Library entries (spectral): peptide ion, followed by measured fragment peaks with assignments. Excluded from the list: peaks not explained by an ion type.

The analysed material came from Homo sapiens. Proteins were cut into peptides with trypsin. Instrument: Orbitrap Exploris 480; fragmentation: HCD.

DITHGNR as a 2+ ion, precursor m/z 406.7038
86.0966 12 immonium L/I
88.0393 3 a1
110.0714 28 immonium H
112.0872 3 immonium R-NH3
158.0934 1 y1-NH3
167.0932 2 int. HG-CO
175.1190 9 y1
195.0880 4 int. HG
201.1234 100 a2
211.1189 2 int. TH-CO
221.1034 2 int. TH-H2O
229.1185 19 b2
233.6115 1 y4-NH3++
239.1143 11 int. TH
242.1249 46 y4++
272.1356 1 y2-NH3
283.6425 5 y5-H2O++
289.1623 3 y2
292.6487 54 y5++
296.1344 1 int. THG
329.1554 2 y3-NH3
330.1653 3 b3
340.1857 2 y6-H2O++
346.1835 45 y3
349.1901 7 y6++
397.7000 5 p-H2O++
398.1916 5 p-NH3++
449.2150 1 b4-H2O
466.2148 3 y4-NH3
483.2425 47 y4
566.2743 4 y5-H2O
567.2662 5 y5-NH3
584.2900 79 y5
Conf.: high